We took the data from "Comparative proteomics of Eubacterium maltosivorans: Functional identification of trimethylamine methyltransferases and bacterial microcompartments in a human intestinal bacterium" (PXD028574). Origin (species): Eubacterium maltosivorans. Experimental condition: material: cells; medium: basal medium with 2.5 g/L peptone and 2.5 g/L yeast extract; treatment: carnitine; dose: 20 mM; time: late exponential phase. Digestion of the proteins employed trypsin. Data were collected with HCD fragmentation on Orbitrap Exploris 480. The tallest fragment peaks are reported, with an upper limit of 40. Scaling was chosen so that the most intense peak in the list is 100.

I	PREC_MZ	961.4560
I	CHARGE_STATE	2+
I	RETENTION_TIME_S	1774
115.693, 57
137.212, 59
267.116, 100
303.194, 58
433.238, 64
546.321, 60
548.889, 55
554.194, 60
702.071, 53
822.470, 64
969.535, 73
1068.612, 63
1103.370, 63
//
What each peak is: y4 (433.24) | y5 (546.32) | y7 (822.47) | y8 (969.54) | a2 (267.12)
Assignment: YMAENDTQFYIINATK (90%)
Modifications: none; Calculated monoisotopic mass: 1920.8928 Da; Mass error: +2.4 ppm; Share of listed intensity explained: 43%; Bond coverage: 4 of 15; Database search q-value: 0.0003; Organism: Eubacterium maltosivorans; Precursor neutral mass: 1920.897 Da; Residues the ladder does not order: Y1-Q8, Y10-I11, N13-K16